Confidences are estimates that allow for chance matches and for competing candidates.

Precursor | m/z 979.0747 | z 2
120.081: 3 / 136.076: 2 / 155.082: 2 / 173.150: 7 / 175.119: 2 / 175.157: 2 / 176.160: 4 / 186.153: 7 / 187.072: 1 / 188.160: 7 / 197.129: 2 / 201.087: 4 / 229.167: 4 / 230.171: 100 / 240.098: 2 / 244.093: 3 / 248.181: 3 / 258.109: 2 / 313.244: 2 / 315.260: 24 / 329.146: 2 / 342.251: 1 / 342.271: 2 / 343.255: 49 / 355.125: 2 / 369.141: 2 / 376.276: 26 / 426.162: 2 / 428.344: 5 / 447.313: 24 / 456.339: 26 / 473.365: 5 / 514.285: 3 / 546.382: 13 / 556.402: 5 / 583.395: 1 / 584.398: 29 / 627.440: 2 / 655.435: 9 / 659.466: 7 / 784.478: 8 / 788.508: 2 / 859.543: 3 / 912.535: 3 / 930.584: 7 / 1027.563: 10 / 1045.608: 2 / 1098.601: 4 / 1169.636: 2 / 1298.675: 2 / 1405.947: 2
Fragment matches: 230.17 = intact tag | 343.26 = b1 | 584.40 = b3 | 376.28 = y1 | 456.34 = b2 | 447.31 = y2 | 315.26 = a1 | 546.38 = y3 | 1027.56 = b7 | 655.44 = b4 | 784.48 = b5 | 930.58 = y7 | 659.47 = y4 | 428.34 = a2 | 556.40 = a3 | 201.09 = internal AE | 1098.60 = b8 | 244.09 = internal QD | 859.54 = y6 | 912.54 = b6 | 240.10 = internal EQ-H2O | 1298.68 = b10 | 788.51 = y5 | 627.44 = a4 | 1169.64 = b9 | 258.11 = internal EQ | 1045.61 = y8 | 329.15 = internal QAE | 187.07 = internal DA
Plausible peptides:
- (tmt)-LLQAEQDAAEIVAK(tmt) (0.99)
PTMs: a TMT 6/10/11-plex tag on the N-terminus and a TMT 6/10/11-plex tag on K14 | Elemental formula: C81[13C]8H151N19[15N]2O27 | Monoisotopic mass: 1956.1297 Da | Mass error: +2.6 ppm | Intensity explained: 85% | Backbone bonds with an ion: 13 of 13

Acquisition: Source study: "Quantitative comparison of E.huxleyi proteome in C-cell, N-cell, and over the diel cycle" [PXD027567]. Source species: Emiliania huxleyi. Peptides were produced with trypsin as the protease. The mass spectrometer used was Q Exactive HF, with HCD as the fragmentation method.